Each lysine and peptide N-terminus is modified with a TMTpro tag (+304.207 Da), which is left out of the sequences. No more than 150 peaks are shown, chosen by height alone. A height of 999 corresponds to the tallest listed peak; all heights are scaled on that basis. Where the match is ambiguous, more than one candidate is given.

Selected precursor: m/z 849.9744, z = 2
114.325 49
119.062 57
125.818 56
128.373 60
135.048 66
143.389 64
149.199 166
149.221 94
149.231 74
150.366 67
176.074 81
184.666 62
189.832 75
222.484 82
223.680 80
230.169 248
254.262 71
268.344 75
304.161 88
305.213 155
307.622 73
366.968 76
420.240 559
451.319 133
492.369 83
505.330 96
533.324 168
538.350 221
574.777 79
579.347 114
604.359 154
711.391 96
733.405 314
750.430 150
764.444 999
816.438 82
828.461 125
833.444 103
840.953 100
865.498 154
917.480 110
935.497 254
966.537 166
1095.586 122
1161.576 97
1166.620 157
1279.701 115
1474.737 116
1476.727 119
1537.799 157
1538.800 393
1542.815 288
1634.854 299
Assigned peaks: 305.213 tag ion, 420.240 b1, 451.319 y1, 505.330 a2, 533.324 b2, 538.350 y2, 604.359 b3, 733.405 b4, 764.444 y4, 816.438 b5-H2O, 865.498 y5, 917.480 b6-H2O, 935.497 b6, 966.537 y6, 1095.586 y7, 1166.620 y8, 1279.701 y9
Assignment: DIAETTPESK 0.99
Intensity explained: 49%
Protein match: Cardiac-enriched FHL2-interacting protein (CEFIP, D3Z1D3)
Species: Mus musculus
Neutral mass: 1697.934 Da
Stretches of unproven order: P7-E8

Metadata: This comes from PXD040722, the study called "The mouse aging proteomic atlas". Organism of origin: Mus musculus. The protein sample was treated with trypsin for digestion. The spectra were recorded on Orbitrap Fusion Lumos.